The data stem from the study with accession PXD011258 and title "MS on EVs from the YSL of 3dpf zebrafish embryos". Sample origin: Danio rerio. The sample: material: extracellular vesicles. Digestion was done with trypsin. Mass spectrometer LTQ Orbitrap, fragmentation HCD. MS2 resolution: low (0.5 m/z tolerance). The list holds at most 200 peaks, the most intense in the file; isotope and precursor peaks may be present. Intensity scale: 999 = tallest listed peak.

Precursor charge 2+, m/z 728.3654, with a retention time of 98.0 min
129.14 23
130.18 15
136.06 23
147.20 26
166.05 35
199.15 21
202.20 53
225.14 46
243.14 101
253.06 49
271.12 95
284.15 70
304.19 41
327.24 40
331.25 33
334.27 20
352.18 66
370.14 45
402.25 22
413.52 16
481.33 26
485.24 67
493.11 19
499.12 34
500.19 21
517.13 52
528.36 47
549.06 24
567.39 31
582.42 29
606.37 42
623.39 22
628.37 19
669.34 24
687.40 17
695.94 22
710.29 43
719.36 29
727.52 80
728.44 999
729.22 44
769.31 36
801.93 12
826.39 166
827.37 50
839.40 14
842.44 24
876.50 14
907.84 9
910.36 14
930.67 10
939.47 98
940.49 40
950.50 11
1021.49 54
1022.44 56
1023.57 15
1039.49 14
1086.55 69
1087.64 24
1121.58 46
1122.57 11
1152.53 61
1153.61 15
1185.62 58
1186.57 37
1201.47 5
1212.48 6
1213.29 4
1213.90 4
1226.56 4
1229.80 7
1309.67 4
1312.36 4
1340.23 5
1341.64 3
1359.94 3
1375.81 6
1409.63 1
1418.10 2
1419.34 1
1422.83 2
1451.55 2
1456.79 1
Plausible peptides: unassigned
Precursor neutral mass: 1454.716 Da